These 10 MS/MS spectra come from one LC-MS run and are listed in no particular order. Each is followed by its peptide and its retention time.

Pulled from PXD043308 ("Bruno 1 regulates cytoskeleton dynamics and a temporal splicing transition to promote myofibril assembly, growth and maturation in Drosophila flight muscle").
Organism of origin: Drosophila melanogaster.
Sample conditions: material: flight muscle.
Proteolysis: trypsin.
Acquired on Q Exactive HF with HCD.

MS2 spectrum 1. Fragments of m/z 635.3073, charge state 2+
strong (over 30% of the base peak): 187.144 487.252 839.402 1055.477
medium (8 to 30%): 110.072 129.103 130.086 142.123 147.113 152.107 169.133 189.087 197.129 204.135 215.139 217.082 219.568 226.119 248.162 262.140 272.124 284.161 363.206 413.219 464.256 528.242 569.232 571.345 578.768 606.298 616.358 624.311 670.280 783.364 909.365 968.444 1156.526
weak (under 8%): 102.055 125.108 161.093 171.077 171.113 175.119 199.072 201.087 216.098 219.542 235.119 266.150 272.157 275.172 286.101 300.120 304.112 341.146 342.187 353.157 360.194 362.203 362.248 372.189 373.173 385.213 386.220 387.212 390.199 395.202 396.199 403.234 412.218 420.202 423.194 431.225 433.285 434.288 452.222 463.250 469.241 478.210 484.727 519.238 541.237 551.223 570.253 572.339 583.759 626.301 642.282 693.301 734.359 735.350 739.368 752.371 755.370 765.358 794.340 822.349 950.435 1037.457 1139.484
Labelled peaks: y1 147.113 | y2 262.140 | y3 390.199 | y4 487.252 | y5 624.311 | y6 752.371 | y7 839.402 | y7++ 420.202 | y8 968.444 | y8++ 484.727 | y9 1055.477 | y9++ 528.242 | y10 1156.526 | y10++ 578.768 | b2 215.139 | b7 783.364 | y1-H2O 129.103 | y1-NH3 130.086 | y3-H2O 372.189 | y3-NH3 373.173 | y4-H2O 469.241 | y5-H2O 606.298 | y6-H2O 734.359 | y6-NH3 735.350 | y8-H2O 950.435 | y9-H2O++ 519.238 | y10-NH3++ 570.253 | b2-H2O 197.129 | b3-H2O 284.161 | b7-H2O 765.358 | a2 187.144 | a7 755.370 | p-H2O++ 626.301 | internal TS-CO 161.093 | internal TS-H2O 171.077 | internal TS 189.087 | internal SE-H2O 199.072 | internal SQ 216.098 | internal SE 217.082 | internal PQ 226.119 | internal HP 235.119 | internal SES 304.112 | internal PQD 341.146 | internal SQH 353.157 | imm E 102.055 | imm H 110.072
Top candidate: LTSESQHPQDK
Certainty: 0.99
tR = 16.6 min

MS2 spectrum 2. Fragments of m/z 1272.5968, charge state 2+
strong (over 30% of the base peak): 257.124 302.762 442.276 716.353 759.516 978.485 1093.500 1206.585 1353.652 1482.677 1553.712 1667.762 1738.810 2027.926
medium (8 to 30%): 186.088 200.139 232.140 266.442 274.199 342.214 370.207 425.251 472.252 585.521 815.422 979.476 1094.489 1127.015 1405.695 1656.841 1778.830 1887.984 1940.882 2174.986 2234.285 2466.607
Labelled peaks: y2 232.140 | y4 442.276 | y6 716.353 | y7 815.422 | y8 978.485 | y9 1093.500 | y10 1206.585 | y11 1353.652 | y12 1482.677 | y13 1553.712 | y14 1667.762 | y15 1738.810 | y17 1940.882 | y18 2027.926 | y19 2174.986 | b3 257.124 | b4 370.207 | y4-NH3 425.251 | a4 342.214 | internal AN 186.088
Top candidate: AANLFSSDANAEFLDYVNC(cam)PIGR
Certainty: 0.99
tR = 74.3 min

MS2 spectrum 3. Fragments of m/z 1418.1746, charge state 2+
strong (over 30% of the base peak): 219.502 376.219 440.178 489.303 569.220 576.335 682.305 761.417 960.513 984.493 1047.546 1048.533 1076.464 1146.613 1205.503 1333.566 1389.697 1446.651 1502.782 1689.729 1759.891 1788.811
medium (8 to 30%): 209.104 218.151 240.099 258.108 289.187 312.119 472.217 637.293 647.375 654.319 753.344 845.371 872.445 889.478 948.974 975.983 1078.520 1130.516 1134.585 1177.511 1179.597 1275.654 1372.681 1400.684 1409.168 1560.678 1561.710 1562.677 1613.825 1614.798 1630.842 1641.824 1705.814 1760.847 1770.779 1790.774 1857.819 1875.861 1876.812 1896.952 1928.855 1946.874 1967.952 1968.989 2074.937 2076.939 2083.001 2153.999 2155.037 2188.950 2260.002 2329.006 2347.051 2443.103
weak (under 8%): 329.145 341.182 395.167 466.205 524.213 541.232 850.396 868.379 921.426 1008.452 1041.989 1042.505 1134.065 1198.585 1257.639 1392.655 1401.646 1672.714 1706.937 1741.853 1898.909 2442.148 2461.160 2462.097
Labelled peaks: y2 218.151 | y3 289.187 | y4 376.219 | y5 489.303 | y6 576.335 | y7 647.375 | y8 761.417 | y9 889.478 | y10 960.513 | y11 1047.546 | y12 1146.613 | y13 1275.654 | y14 1389.697 | y15 1502.782 | y16 1630.842 | y17 1759.891 | y18 1896.952 | y18++ 948.974 | y19 1967.952 | y19++ 984.493 | y20 2083.001 | y22++ 1134.065 | y23++ 1198.585 | b3 312.119 | b4 440.178 | b5 569.220 | b6 682.305 | b7 753.344 | b8 868.379 | b10 1076.464 | b11 1205.503 | b12 1333.566 | b13 1446.651 | b14 1560.678 | b15 1689.729 | b15++ 845.371 | b16 1788.811 | b17 1875.861 | b18 1946.874 | b19 2074.937 | b20 2188.950 | b21 2260.002 | b21++ 1130.516 | b22 2347.051 | y9-NH3 872.445 | y13-H2O 1257.639 | y14-NH3 1372.681 | y16-NH3 1613.825 | y17-H2O 1741.853 | y19-NH3++ 975.983 | b15-NH3 1672.714 | b16-H2O 1770.779 | b17-H2O 1857.819 | b18-H2O 1928.855 | b22-H2O 2329.006 | b23-H2O 2442.148 | b23-NH3 2443.103 | a11 1177.511 | p-H2O++ 1409.168 | internal AH 209.104 | internal EQ-H2O 240.099 | internal EQ 258.108 | internal AEQ 329.145 | internal HEQ 395.167 | internal AHEQ 466.205
Top candidate: (pyro)-QAEQELADAHEQLNEVSAQNASISAAK
Certainty: 0.99
tR = 62.4 min

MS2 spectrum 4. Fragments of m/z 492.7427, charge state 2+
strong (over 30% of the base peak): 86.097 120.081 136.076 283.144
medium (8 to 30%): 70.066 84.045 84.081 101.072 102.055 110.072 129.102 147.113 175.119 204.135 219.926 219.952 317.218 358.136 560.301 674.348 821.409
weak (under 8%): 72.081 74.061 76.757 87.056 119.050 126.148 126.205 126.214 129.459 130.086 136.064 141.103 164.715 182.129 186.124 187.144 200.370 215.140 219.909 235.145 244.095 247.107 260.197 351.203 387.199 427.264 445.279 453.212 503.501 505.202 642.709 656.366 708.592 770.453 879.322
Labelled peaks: y1 147.113 | y2 204.135 | y3 317.218 | y4 445.279 | y5 560.301 | y6 674.348 | y7 821.409 | y1-H2O 129.102 | y1-NH3 130.086 | y2-H2O 186.124 | y4-H2O 427.264 | a2 283.144 | internal DQ 244.095 | internal NDQ 358.136 | internal FNDQ 505.202 | imm Q-NH3 84.045 | imm K-NH3 84.081 | imm L/I 86.097 | imm N 87.056 | imm Q 101.072 | imm F 120.081 | imm Y 136.076
Top candidate: YFNDQIGK
Certainty: 0.99
tR = 41.1 min

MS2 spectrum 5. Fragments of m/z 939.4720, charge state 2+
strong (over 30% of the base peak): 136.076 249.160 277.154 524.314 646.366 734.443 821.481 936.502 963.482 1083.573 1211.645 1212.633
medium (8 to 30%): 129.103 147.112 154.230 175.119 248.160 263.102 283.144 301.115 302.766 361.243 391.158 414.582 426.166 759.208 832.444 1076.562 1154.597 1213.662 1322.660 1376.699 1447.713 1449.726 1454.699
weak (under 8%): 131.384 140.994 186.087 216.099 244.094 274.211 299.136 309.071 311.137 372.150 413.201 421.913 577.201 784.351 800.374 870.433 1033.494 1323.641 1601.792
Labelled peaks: y1 147.112 | y2 248.160 | y3 361.243 | y4 524.314 | y6 734.443 | y7 821.481 | y8 936.502 | y9 1083.573 | y10 1154.597 | y11 1211.645 | y13 1454.699 | y14 1601.792 | b2 277.154 | y1-H2O 129.103 | y12-NH3 1322.660 | a2 249.160 | internal QG 186.087 | internal DQ-CO 216.099 | internal DQ 244.094 | internal FD 263.102 | internal YF-CO 283.144 | internal DQG 301.115 | internal YF 311.137 | internal DQGA 372.150 | internal FDQ 391.158 | internal DSPI 413.201 | internal YFD 426.166 | imm Y 136.076
Top candidate: LYFDQGAFDSPIYLTK
Certainty: 0.99
tR = 70.7 min

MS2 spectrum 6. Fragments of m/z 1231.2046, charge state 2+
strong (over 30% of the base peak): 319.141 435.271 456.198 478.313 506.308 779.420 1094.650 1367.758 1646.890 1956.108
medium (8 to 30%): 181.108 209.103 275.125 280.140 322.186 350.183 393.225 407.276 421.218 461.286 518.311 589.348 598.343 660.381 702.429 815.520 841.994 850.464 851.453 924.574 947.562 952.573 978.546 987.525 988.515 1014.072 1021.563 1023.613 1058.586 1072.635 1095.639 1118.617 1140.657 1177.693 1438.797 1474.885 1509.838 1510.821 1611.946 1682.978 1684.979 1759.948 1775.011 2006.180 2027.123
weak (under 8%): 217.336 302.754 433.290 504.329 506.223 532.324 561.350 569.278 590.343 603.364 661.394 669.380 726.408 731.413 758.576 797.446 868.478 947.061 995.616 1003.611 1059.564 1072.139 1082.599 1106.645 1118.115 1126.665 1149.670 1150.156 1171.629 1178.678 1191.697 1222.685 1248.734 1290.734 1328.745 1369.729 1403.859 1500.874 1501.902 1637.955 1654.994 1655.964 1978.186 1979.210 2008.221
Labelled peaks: y2 319.141 | y3 456.198 | y4 569.278 | y6 779.420 | y7 850.464 | y8 987.525 | y10 1171.629 | y12 1367.758 | y13 1438.797 | y14 1509.838 | y15 1646.890 | y16 1759.948 | y18 1956.108 | y18++ 978.546 | y19 2027.123 | y19++ 1014.072 | y20++ 1082.599 | y21++ 1118.115 | b4 435.271 | b5 506.308 | b6 603.364 | b7 702.429 | b8 815.520 | b9 952.573 | b10 1023.613 | b11 1094.650 | b12 1191.697 | b14 1403.859 | b15 1474.885 | b16 1611.946 | b17 1682.978 | b17++ 841.994 | b19++ 947.061 | b20 2006.180 | b20++ 1003.611 | b21++ 1072.139 | b22++ 1140.657 | a4 407.276 | a5 478.313 | a9 924.574 | a10 995.616 | a17 1654.994 | p-NH3++ 1222.685 | internal AH-CO 181.108 | internal AH 209.103 | internal HH 275.125 | internal AHA 280.140 | internal IAH 322.186 | internal IAHA 393.225 | internal PLLH 461.286 | internal PVLHA 518.311 | internal PVLHAA 589.348 | internal PLLHH 598.343 | b21++ 13C 1072.635
Top candidate: IIAHAPVLHAAPVLAHAPLLHHY
Certainty: 0.99
tR = 54.8 min

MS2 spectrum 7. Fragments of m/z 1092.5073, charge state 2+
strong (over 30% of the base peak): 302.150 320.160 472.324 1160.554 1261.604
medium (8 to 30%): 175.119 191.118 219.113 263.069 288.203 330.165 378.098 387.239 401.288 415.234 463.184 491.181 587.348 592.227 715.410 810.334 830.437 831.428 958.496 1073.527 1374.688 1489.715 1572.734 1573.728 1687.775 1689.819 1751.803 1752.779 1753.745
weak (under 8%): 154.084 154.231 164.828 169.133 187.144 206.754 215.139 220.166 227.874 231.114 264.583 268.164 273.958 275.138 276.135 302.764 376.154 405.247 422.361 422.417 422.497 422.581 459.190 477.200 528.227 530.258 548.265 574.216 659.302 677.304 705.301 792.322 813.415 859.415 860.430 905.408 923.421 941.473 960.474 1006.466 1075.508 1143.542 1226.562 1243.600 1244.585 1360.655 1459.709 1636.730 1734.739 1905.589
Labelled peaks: y1 175.119 | y2 288.203 | y3 401.288 | y4 472.324 | y5 587.348 | y6 715.410 | y7 830.437 | y8 958.496 | y9 1073.527 | y10 1160.554 | y11 1261.604 | y12 1374.688 | y13 1489.715 | b2 219.113 | b3 320.160 | b7 810.334 | b8 923.421 | y7-NH3 813.415 | y8-NH3 941.473 | y11-H2O 1243.600 | y11-NH3 1244.585 | y15-CH4SO 1687.775 | y15-NH3 1734.739 | b3-H2O 302.150 | b4-H2O 415.234 | b5-H2O 530.258 | b7-H2O 792.322 | b8-CH4SO 859.415 | b8-H2O 905.408 | b9-CH4SO 960.474 | a2 191.118 | internal TI-CO 187.144 | internal TI 215.139 | internal DM(ox) 263.069 | internal TID 330.165 | internal IDM(ox) 376.154 | internal DM(ox)D 378.098 | internal TIDM(ox) 477.200 | internal IDM(ox)D 491.181
Top candidate: AFTIDM(ox)DITSDQDQDAIIR
Certainty: 0.99
tR = 63.4 min

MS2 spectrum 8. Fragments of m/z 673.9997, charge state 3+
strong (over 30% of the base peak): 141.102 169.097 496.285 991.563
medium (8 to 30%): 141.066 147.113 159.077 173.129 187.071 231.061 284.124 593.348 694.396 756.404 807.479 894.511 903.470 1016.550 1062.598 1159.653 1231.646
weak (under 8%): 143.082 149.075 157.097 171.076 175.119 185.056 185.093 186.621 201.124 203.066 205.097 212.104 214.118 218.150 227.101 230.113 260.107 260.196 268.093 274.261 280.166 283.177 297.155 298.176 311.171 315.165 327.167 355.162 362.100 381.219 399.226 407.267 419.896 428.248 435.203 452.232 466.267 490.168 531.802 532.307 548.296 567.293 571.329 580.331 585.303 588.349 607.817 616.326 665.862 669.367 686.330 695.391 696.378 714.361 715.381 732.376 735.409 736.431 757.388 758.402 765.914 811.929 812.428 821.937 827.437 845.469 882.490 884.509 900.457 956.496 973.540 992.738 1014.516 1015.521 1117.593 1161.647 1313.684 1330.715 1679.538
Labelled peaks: y1 147.113 | y2 218.150 | y5 532.307 | y6 669.367 | y7 756.404 | y8 903.470 | y8++ 452.232 | y9 1016.550 | y10 1117.593 | y11 1231.646 | y11++ 616.326 | y12 1330.715 | y12++ 665.862 | y13++ 715.381 | y14++ 765.914 | b2 231.061 | b3 362.100 | b4 490.168 | y2-NH3 201.124 | y4-NH3 428.248 | y11-NH3++ 607.817 | y12-NH3 1313.684 | a2 203.066
Top candidate: DDMQTVVNTIFSHSQVAK
Certainty: 0.99
Likely also present: GEPAPSLTWFLK, 2+, precursor 673.36. Ions: b2 187.071 | y2 260.196 | b3 284.124 | b4 355.162 | y3 407.267 | y4 593.348 | y5 694.396 | y6 807.479 | y7 894.511 | y8 991.563 | y9 1062.598 | y10 1159.653
tR = 71.4 min

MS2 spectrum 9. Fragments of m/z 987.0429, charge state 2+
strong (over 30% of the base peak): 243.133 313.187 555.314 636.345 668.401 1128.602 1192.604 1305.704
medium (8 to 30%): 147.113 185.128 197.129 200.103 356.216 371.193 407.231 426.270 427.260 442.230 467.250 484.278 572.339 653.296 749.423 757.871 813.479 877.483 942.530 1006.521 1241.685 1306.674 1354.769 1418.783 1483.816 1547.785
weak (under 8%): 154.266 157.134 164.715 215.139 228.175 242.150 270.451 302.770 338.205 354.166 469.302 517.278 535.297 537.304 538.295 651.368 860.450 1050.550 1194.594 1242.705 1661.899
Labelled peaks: y1 147.113 | y3 407.231 | y4 535.297 | y5 636.345 | y6 749.423 | y7 877.483 | y8 1006.521 | y9 1192.604 | y10 1305.704 | y11 1418.783 | y12 1547.785 | b2 185.128 | b3 313.187 | b4 426.270 | b5 555.314 | b6 668.401 | y4-H2O 517.278 | y5-CH4SO 572.339 | y7-CH4SO 813.479 | y7-NH3 860.450 | y8-CH4SO 942.530 | y9-CH4SO 1128.602 | y10-CH4SO 1241.685 | y11-CH4SO 1354.769 | y12-CH4SO 1483.816 | b5-H2O 537.304 | b5-NH3 538.295 | b6-NH3 651.368 | a2 157.134 | internal LT-H2O 197.129 | internal AQ 200.103 | internal LT 215.139 | internal QI 242.150 | internal IE 243.133 | internal IEL-H2O 338.205 | internal IEL 356.216 | internal QIE 371.193 | internal AQIE 442.230 | internal IELI 469.302 | internal QIEL 484.278
Top candidate: IAQIELIWEQLTQM(ox)LK
Certainty: 0.99
tR = 88.6 min

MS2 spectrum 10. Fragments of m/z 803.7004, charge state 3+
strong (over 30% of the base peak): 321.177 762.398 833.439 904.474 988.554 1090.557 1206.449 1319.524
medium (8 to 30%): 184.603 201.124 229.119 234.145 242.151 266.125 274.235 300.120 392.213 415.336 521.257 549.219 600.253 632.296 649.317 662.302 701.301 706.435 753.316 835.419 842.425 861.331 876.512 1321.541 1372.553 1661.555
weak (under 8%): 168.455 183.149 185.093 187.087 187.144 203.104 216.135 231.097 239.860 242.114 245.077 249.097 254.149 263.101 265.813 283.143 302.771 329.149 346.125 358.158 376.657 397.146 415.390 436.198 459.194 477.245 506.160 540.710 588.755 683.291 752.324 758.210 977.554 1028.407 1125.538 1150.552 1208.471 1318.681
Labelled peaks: y2 234.145 | y3 321.177 | y4 392.213 | y5 521.257 | y6 649.317 | y7 762.398 | y8 833.439 | y9 904.474 | y10 1090.557 | b2 266.125 | b5 600.253 | b6 701.301 | b7 861.331 | b10 1206.449 | b11 1319.524 | b12++ 753.316 | y2-H2O 216.135 | b2-NH3 249.097 | b6-H2O 683.291 | internal DL-CO 201.124 | internal TE-CO 203.104 | internal DL 229.119 | internal TE 231.097 | internal LQ 242.151 | internal ED 245.077 | internal TED 346.125 | internal EDL 358.158
Top candidate: HQYGNTC(cam)TEDLWAALQEASSK
Certainty: 0.99
tR = 67.4 min